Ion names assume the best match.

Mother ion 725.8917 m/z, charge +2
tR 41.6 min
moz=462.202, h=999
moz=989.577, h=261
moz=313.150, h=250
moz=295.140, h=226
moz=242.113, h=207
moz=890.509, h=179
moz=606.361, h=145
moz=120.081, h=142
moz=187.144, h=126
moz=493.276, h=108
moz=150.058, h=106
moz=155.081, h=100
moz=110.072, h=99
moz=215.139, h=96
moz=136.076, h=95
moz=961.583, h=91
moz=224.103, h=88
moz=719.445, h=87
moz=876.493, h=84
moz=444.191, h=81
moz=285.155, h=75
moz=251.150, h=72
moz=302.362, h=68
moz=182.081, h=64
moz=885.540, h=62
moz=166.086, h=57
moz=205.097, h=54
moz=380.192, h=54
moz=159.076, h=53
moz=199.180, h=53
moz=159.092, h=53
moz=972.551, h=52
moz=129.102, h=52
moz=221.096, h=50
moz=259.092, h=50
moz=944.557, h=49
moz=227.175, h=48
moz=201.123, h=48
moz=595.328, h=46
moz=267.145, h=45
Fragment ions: y1 +M 150.058, y2 +A 221.096, y5 +PGS 462.202, b2 +HI 251.150, b3 +E 380.192, b4 +L 493.276, b5 +L 606.361, b6 +L 719.445, b8 +NG 890.509, b9 +V 989.577, y5-H2O 444.191, b9-NH3 972.551, a9 961.583, int(PG) 155.081, int(SA) 159.076, int(LL-CO) 199.180, int(PGS-H2O) 224.103, int(LL) 227.175, int(PGS) 242.113, int(LNG) 285.155, int(PGSA) 313.150, imm H 110.072
Possible sequences:
1. HIELLLNGVPGSAM 99%
Molecular formula: C64H107N17O19S
Monoisotopic mass: 1449.7650 Da
Cleavages seen: 9 of 13
Peptide ends: one end was not made by the enzyme
Residues whose order the peaks leave open: H1-I2, N7-G8, P10-S12

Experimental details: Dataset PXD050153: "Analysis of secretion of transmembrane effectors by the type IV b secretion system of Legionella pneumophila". Sample origin: Legionella pneumophila. For digestion, trypsin was used. The measurements used Q Exactive as the mass spectrometer and HCD for fragmentation.